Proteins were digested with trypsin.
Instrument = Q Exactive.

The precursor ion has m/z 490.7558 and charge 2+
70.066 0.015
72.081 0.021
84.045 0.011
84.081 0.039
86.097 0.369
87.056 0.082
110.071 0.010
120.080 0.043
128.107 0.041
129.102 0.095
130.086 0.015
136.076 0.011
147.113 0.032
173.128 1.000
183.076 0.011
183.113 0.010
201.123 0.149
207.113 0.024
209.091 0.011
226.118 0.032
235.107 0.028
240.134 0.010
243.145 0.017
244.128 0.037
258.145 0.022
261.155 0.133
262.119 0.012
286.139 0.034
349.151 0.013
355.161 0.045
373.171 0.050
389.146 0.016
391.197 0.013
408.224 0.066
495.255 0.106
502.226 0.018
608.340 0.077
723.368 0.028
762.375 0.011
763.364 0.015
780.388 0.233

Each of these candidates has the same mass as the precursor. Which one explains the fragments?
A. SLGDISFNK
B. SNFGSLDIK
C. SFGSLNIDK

Pick A, SLGDISFNK. Tally of matched b and y ions: 10 for A, 2 for B and 2 for C.

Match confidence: 99%
Interpreted peaks:
y1	147.113
y2	261.155
y3	408.224
y4	495.255
y5	608.340
y6	723.368
y7	780.388
b2	201.123
b3	258.145
b4	373.171
y1-18	129.102
y1-17	130.086
y2-18	243.145
y2-17	244.128
y3-17	391.197
y7-18	762.375
y7-17	763.364
b2-18	183.113
b3-18	240.134
b4-18	355.161
a2	173.128
internal SF-28	207.113
internal SF	235.107
internal FN	262.119
internal LGD	286.139
internal SFN	349.151
Imm-K-17	84.081
Imm-L/I	86.097
Imm-N	87.056
Imm-F	120.080